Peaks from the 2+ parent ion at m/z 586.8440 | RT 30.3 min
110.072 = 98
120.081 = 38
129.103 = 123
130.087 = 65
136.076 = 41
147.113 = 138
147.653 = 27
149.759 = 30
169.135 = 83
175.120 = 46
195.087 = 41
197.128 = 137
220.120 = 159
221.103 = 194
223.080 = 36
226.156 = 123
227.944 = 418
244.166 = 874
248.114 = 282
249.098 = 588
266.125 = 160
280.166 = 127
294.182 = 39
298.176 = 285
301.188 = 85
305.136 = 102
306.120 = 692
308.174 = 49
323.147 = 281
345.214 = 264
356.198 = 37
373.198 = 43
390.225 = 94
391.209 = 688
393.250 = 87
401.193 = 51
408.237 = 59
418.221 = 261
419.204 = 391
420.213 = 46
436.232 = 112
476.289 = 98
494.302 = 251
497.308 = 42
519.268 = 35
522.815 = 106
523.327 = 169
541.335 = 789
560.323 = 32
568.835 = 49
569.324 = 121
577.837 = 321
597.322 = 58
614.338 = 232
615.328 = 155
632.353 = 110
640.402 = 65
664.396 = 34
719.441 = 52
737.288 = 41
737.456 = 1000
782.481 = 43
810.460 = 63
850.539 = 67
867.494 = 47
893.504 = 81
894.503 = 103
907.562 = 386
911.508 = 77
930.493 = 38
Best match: QHGIPVPVTPK
Conf.: firm, 99%
Molecular formula: C54H89N15O14 | Error: +1.8 ppm | Explained intensity: 75% | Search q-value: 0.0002 | Precursor neutral mass: 1171.673 Da | Order not shown by the fragments: P7-V8
Annotation: {"110.072": "H immonium", "129.103": "y1-H2O", "130.087": "y1-NH3", "147.113": "y1", "169.135": "int(PV-CO)", "195.087": "int(HG)", "197.128": "int(PV)", "226.156": "y2-H2O", "244.166": "y2", "248.114": "b2-H2O", "249.098": "b2-NH3", "266.125": "b2", "280.166": "int(PVT-H2O)", "294.182": "int(PVP)", "298.176": "int(PVT)", "305.136": "b3-H2O", "306.120": "b3-NH3", "308.174": "int(HGI)", "323.147": "b3", "345.214": "y3", "356.198": "b7-H2O(2+)", "393.250": "int(PVPV)", "408.237": "a4", "418.221": "b4-H2O", "419.204": "b4-NH3", "436.232": "b4", "522.815": "y10(2+)", "523.327": "y5-H2O", "541.335": "y5", "577.837": "prec-H2O(2+)", "614.338": "b6-H2O", "615.328": "b6-NH3", "632.353": "b6", "640.402": "y6", "719.441": "y7-H2O", "737.456": "y7", "810.460": "b8-H2O", "850.539": "y8", "907.562": "y9", "911.508": "b9-H2O"}

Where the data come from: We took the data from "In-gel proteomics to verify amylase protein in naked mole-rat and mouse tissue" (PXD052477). Organisms in this study: Mus musculus and Heterocephalus glaber. Conditions of this sample: extract: in-gel tryptic digest. Protein cleavage by trypsin. Data were collected with HCD fragmentation on Orbitrap Exploris 480.